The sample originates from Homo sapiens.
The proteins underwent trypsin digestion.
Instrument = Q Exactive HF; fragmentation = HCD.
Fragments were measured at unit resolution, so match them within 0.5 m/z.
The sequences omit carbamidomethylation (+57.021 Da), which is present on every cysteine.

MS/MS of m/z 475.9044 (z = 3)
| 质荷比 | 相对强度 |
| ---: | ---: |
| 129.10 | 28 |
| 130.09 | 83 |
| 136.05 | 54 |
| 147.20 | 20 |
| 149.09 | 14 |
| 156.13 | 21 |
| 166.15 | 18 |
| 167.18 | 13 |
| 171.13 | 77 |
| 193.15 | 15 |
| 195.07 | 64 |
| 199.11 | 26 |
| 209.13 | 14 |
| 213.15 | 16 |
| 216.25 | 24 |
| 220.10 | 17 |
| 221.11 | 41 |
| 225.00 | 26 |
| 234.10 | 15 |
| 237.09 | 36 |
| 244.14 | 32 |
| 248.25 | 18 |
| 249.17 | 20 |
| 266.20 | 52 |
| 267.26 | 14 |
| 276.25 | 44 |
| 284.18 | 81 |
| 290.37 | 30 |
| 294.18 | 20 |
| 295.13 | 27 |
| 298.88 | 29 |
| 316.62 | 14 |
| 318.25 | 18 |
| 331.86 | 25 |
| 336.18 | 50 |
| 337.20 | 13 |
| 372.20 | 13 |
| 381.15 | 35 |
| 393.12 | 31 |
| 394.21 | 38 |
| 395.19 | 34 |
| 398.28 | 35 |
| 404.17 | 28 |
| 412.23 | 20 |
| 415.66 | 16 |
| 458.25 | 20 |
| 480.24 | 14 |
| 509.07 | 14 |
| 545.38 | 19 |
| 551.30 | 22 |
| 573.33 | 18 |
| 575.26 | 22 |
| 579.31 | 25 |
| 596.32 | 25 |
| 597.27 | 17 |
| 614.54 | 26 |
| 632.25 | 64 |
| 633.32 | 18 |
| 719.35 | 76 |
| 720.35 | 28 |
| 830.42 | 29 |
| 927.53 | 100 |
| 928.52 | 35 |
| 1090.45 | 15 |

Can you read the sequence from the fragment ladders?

For precursor m/z 475.9044 and charge 3+: neutral mass 1424.691 Da.

From the C-terminus, the y series, with water plus one proton (19.018) as its origin:
y1 147.20: +128.18 = K/Q
y2 284.18: +136.98 = H
y3 412.23: +128.05 = K/Q
y4 575.26: +163.03 = Y
y5 632.25: +56.99 = G
y6 719.35: +87.10 = S
y? 1090.45: +371.10 = an open gap
Spacing between the final y ion and MH+: 335.25 = an open gap

b ions, from the N-terminus, starting at a proton (1.007):
b2 199.11: +198.10 = a gap (could be P + T, or V + V, in either order)
b3 336.18: +137.07 = H
b4 393.12: +56.94 = G
b5 579.31: +186.19 = W

Joining the ladders at b 579.31 and y 719.35: 128.05 = K/Q

What the steps support is [198.10 Da]HGW(K/Q)SGY(K/Q)H(K/Q); they leave the rest open.

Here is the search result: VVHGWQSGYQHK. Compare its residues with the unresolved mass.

VV accounts for the 198.10 gap (calc. 198.137).
Peptide mass: 1424.695 Da (calculated).

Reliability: very strong, 99%
Fragment ions:
m/z 147.20: y1+
m/z 284.18: y2+
m/z 412.23: y3+
m/z 575.26: y4+
m/z 632.25: y5+
m/z 316.62: y5++
m/z 719.35: y6+
m/z 1090.45: y9+
m/z 614.54: y10++
m/z 199.11: b2+
m/z 336.18: b3+
m/z 393.12: b4+
m/z 579.31: b5+
m/z 290.37: b5++
m/z 129.10: y1-H2O+
m/z 130.09: y1-NH3+
m/z 266.20: y2-H2O+
m/z 394.21: y3-H2O+
m/z 318.25: b3-H2O+
m/z 171.13: a2+
m/z 551.30: a5+
m/z 136.05: Y immonium
m/z 633.32: y5+ M+1
m/z 720.35: y6+ M+1